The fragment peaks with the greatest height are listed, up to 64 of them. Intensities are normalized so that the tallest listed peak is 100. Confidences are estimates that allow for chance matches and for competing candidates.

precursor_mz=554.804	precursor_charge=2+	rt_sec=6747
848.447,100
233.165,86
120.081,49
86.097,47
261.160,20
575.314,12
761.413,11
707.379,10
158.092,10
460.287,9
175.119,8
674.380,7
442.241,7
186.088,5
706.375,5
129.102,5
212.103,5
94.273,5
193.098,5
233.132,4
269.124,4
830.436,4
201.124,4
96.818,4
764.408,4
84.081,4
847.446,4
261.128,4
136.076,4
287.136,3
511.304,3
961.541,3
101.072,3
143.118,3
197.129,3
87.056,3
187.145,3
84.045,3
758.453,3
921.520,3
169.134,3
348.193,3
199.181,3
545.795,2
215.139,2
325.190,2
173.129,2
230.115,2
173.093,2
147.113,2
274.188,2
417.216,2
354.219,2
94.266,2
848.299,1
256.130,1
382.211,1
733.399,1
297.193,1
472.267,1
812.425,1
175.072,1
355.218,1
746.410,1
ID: FISSVDSVVR [high]
PTMs: none | Calculated mass: 1107.5924 Da | Explained intensity: 74% | Bond coverage: 8 of 9 | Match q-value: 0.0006 | Residues the ladder does not order: S7-V8
Explained peaks: 86.097 [imm. L/I], 120.081 [imm. F], 158.092 [y1-NH3], 173.129 [int(IS-CO)], 175.072 [int(SS)], 175.119 [y1], 201.124 [int(IS)], 233.165 [a2], 261.160 [b2], 274.188 [y2], 348.193 [b3], 417.216 [b4-H2O], 460.287 [y4], 472.267 [y9-H2O^2], 545.795 [precursor-H2O^2], 575.314 [y5], 674.380 [y6], 761.413 [y7], 830.436 [y8-H2O], 848.447 [y8], 961.541 [y9]

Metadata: The sample: organism: Synechococcus; treatment: uninfected. Enzyme used for proteolysis: trypsin. Measured on Q Exactive (HCD).